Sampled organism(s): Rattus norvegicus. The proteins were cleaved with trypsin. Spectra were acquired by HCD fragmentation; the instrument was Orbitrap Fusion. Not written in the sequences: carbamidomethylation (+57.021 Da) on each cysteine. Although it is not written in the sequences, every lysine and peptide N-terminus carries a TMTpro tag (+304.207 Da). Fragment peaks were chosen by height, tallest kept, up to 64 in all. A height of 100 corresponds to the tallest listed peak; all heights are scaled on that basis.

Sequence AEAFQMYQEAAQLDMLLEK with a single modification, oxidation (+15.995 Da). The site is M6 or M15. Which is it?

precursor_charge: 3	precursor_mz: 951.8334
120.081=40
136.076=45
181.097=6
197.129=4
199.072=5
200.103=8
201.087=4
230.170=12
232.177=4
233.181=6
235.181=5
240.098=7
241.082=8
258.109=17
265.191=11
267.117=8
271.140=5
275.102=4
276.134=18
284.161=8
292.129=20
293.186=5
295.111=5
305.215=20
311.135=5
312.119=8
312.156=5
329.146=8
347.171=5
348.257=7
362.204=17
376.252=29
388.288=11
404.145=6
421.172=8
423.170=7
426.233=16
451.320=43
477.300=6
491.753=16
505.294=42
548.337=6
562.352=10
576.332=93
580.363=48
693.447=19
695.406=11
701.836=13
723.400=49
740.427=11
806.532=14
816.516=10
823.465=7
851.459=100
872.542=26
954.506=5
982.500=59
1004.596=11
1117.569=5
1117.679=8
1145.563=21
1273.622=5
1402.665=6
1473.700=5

The modification is located at M15, i.e. AEAFQMYQEAAQLDM(ox)LLEK. Take b6 at 982.500, b7 at 1145.563 and b9 at 1402.665: this evidence fits M15 and not M6.

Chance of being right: 90%
What each peak is: b5 851.459; b3 576.332; b6 982.500; b4 723.400; y2 580.363; imm. Y 136.076; y1 451.320; b2 505.294; imm. F 120.081; b1 376.252; b7 1145.563; YQ internal 292.129; cleaved tag 305.215; y3 693.447; FQ internal 276.134; QE internal 258.109; y4 806.532; a4 695.406; y6-CH4SO 1004.596; y2-H2O 562.352; MY-CO internal 267.117; QEA internal 329.146; AQ internal 200.103; YQE internal 421.172; y7-CH4SO 1117.679; QMY internal 423.170; a5 823.465; a1 348.257; QE-H2O internal 240.098; a3 548.337; b9 1402.665; a2 477.300; a7 1117.569; a6 954.506; MY internal 295.111; b8 1273.622; AFQ internal 347.171; b10 1473.700; AAQ internal 271.140; QEA-H2O internal 311.135; EA internal 201.087